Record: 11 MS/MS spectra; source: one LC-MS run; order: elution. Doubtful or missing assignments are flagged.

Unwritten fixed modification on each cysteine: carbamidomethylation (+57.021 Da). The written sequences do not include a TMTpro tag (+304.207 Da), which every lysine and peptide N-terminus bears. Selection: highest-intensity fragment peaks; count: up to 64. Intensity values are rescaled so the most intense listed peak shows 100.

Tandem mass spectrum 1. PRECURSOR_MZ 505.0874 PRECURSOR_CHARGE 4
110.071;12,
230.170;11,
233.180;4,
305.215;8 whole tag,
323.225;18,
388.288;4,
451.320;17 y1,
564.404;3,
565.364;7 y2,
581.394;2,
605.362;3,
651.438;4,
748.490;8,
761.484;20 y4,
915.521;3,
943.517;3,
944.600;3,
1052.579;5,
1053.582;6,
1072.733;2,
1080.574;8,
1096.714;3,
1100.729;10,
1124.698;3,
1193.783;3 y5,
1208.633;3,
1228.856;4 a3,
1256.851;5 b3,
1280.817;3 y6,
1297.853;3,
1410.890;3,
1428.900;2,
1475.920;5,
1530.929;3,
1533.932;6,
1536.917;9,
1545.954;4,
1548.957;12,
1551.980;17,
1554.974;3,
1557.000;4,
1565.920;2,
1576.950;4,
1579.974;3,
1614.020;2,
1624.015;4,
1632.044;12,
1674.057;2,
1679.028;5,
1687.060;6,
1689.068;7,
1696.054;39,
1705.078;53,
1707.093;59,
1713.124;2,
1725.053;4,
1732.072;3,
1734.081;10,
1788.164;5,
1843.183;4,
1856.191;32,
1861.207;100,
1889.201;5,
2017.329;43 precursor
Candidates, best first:
- KSKPVNK (90%)
Precursor error: +0.2 ppm | Protein match: snRNP core protein D2 (Snrpd2, A0ABK0LAP5)

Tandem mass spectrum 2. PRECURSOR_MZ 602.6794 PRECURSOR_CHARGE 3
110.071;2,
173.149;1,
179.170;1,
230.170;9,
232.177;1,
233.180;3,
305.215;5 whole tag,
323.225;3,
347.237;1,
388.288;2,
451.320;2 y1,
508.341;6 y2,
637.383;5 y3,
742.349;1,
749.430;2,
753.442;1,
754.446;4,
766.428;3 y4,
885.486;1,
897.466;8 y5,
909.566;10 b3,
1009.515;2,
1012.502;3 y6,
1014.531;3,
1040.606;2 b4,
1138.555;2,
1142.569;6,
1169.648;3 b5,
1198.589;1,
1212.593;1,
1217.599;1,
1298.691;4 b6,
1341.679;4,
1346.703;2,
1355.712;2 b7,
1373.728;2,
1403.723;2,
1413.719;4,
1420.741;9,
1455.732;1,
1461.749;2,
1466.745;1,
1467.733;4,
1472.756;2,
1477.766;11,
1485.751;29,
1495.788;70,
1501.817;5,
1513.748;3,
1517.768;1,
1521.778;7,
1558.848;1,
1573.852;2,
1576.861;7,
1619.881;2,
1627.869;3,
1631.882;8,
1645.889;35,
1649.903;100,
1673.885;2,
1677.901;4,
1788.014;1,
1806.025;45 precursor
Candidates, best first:
- GKDMEEGK (90%)
Precursor error: -0.6 ppm | Protein match: Neural cell adhesion molecule 1 (Ncam1, P13596)

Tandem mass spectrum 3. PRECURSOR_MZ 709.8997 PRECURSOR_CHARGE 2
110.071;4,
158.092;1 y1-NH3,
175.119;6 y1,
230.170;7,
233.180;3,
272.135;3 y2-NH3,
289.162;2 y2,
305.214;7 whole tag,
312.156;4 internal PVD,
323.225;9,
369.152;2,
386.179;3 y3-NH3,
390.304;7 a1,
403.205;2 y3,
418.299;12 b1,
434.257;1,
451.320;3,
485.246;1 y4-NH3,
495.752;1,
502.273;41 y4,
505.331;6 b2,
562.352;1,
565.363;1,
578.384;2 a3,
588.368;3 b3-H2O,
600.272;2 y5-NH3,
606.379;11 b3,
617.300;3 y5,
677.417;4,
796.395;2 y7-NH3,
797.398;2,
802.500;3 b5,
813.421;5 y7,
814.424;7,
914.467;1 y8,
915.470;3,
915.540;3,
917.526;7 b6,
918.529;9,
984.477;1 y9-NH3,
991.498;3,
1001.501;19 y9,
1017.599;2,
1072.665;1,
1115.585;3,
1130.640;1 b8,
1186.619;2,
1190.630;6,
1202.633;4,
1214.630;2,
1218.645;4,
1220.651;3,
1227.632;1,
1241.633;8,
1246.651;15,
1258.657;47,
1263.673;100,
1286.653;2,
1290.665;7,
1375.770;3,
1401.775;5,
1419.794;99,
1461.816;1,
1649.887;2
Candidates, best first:
- ISTPVDVNNR (99%)
Precursor error: -0.1 ppm | Protein match: T-complex protein 1 subunit gamma (Cct3, Q6P502)

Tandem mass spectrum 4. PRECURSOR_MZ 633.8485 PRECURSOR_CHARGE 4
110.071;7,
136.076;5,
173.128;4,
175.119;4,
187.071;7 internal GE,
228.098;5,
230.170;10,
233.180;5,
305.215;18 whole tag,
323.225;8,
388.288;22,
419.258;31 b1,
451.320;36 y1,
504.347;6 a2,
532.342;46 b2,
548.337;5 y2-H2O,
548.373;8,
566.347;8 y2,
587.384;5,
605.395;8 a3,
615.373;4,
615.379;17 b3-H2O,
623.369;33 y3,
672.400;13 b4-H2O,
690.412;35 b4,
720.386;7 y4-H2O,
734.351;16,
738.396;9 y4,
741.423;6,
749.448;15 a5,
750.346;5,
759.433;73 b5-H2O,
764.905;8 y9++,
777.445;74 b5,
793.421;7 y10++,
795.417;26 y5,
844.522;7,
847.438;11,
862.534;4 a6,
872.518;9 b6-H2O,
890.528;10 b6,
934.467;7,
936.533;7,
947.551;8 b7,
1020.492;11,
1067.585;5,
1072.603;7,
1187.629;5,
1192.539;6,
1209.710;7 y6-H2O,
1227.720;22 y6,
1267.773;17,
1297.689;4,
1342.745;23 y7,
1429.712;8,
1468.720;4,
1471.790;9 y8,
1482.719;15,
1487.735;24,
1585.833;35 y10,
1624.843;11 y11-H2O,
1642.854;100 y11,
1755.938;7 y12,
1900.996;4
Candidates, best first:
- NLTGSLGGGEDKGDGDK (99%)
Precursor error: -0.0 ppm | Protein match: Complexin 3 (Cplx3, D4ABY0)

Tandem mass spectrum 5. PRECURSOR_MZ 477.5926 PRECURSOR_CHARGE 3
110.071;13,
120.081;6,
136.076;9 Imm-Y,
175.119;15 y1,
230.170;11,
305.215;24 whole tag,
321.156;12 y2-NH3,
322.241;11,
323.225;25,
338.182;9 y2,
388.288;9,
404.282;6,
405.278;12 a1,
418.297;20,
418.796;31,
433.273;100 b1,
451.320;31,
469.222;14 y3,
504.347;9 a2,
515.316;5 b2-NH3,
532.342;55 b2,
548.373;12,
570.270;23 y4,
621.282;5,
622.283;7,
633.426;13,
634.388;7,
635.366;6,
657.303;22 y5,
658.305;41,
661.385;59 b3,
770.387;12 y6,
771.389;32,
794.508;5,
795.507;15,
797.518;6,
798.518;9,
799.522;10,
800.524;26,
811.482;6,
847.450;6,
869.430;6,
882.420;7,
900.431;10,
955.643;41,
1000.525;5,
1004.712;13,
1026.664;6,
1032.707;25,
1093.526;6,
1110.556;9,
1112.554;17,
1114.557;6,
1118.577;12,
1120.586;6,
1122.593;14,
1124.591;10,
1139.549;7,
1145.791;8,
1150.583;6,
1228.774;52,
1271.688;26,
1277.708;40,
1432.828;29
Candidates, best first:
- QVELSTMYR (99%)
Precursor error: -0.0 ppm | Protein match: Glutamate receptor ionotropic, NMDA 1 (Grin1, P35439)

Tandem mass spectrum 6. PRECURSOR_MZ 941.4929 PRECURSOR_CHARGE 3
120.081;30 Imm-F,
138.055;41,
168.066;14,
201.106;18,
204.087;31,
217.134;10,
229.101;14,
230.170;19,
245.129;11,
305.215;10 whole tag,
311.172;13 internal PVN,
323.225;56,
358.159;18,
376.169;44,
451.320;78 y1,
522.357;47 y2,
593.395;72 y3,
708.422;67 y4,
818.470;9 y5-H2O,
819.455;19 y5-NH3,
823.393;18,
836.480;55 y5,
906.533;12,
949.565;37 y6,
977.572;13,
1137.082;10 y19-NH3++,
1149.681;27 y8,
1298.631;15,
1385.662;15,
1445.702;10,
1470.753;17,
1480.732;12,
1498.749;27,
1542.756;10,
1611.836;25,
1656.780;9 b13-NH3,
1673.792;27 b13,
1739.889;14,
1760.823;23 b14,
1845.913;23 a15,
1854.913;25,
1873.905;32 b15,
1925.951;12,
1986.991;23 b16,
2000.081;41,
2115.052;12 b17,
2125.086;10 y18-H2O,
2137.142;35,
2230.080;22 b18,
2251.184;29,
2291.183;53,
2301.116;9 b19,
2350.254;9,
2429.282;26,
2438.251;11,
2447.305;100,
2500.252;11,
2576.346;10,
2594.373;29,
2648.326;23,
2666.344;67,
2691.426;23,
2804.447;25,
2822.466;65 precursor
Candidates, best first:
- MPFPVNHGASSEDSLLQDAAK (90%)
Precursor error: +0.1 ppm | Protein match: Ubiquitin carboxyl-terminal hydrolase isozyme L1 (Uchl1, Q00981)

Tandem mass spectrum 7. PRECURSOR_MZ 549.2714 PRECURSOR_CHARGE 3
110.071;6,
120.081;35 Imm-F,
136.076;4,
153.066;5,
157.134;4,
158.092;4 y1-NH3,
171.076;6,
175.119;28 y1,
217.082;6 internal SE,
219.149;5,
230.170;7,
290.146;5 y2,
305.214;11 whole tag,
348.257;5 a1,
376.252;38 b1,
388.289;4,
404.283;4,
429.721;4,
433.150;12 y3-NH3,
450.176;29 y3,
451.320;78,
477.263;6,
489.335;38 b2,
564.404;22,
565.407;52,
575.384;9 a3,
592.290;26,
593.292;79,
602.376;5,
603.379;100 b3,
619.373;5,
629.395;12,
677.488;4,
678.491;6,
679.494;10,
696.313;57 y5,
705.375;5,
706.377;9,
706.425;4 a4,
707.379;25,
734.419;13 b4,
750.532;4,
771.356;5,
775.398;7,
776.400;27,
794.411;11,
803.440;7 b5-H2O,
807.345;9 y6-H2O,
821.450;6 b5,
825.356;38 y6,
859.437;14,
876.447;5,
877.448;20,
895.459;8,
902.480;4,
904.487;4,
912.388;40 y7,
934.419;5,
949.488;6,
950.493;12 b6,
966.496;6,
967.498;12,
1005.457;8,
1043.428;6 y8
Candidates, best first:
- ALNMSEFVCDR (99%)
Precursor error: -0.0 ppm

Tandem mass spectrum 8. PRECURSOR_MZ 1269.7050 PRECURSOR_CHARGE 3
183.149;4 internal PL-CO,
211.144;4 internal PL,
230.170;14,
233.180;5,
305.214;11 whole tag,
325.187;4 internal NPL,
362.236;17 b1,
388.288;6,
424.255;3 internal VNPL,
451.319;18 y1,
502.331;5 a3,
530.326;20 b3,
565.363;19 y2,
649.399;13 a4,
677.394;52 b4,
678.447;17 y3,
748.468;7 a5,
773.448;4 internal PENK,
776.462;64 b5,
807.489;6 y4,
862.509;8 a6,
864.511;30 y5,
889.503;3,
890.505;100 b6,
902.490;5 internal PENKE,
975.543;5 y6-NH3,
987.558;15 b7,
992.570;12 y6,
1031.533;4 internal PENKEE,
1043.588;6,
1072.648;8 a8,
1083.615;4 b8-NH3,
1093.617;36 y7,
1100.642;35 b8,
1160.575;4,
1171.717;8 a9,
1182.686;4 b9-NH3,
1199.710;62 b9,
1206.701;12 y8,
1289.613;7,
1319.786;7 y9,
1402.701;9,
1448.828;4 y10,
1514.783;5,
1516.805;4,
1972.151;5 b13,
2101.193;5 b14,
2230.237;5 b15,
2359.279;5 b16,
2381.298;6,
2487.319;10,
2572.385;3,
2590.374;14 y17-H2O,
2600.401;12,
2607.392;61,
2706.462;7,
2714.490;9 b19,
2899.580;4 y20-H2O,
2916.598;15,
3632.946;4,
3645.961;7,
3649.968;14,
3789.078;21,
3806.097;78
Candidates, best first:
- GPAFVNPLVPENKEEEELITQGELNK (99%)
Precursor error: +0.2 ppm | Protein match: Acyl-CoA thioesterase 9 (Acot9, F7ETS0)

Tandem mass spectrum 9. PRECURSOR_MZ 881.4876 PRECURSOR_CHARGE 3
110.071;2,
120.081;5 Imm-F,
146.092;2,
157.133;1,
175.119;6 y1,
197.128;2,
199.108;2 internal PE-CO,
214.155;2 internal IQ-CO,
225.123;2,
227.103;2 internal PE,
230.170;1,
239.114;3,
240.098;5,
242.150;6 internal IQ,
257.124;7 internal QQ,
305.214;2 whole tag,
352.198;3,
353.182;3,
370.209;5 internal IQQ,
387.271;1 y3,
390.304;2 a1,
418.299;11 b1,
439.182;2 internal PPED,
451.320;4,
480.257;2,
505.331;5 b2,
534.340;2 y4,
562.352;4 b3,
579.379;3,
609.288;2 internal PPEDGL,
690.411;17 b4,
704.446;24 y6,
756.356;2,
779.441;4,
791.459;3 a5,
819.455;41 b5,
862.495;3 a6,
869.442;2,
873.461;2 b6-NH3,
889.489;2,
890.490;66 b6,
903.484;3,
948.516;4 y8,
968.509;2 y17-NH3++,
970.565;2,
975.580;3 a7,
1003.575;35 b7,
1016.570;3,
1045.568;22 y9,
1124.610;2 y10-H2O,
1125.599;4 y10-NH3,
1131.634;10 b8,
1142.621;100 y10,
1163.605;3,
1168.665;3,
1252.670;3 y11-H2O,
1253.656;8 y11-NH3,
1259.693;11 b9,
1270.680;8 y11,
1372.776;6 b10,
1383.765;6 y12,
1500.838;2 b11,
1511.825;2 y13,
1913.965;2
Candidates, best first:
- ISGQEAIQQLQPPEDGLFLVR (99%)
Precursor error: +0.4 ppm | Protein match: Megakaryocyte-associated tyrosine-protein kinase (Matk, P41243)

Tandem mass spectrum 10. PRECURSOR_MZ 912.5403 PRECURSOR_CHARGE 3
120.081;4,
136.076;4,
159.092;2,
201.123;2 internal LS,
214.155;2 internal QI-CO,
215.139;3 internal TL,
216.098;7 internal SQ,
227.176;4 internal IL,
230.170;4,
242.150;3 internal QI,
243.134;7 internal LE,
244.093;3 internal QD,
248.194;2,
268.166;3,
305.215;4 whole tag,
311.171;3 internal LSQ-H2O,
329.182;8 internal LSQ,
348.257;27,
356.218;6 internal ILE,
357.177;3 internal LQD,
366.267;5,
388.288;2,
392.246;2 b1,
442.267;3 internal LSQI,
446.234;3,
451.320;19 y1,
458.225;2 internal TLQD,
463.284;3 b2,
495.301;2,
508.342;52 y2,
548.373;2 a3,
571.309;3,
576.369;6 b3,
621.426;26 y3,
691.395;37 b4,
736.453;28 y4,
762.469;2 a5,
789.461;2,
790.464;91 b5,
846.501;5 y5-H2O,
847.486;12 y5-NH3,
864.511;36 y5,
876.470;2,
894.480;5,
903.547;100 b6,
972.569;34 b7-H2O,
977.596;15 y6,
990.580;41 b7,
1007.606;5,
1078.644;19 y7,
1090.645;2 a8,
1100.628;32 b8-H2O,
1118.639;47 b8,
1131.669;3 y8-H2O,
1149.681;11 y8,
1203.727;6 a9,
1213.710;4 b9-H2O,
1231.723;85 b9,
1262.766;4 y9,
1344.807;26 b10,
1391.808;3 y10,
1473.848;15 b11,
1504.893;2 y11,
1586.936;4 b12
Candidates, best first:
- SALDVLSQILELATLQDIGK (99%)
Precursor error: +0.5 ppm | Protein match: Huntingtin (Htt, P51111)

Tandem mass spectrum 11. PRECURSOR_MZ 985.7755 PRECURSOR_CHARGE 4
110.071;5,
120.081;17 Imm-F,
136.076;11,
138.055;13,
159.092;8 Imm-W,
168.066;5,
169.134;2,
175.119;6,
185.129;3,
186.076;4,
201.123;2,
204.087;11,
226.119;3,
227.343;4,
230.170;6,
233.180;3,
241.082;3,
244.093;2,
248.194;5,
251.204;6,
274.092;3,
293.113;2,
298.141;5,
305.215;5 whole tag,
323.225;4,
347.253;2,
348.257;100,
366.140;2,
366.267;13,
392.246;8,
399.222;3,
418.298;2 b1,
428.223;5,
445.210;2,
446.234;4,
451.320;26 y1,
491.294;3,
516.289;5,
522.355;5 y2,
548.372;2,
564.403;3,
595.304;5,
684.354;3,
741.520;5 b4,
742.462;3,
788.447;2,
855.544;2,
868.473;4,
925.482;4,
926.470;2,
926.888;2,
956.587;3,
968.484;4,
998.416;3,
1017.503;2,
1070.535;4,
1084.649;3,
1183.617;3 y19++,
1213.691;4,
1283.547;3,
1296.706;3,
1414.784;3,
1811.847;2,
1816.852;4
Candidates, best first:
- LLPLWEAQFGDFFNGAQIIFDTFISGGEAK (60%)
- something else (40%)

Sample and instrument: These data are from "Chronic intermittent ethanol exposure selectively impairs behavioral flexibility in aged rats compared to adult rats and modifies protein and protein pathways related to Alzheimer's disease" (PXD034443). The sample originates from Rattus norvegicus. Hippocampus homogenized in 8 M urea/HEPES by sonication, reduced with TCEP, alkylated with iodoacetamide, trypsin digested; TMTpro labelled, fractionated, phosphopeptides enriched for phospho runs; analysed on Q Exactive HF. Digestion: trypsin. Run on Q Exactive HF.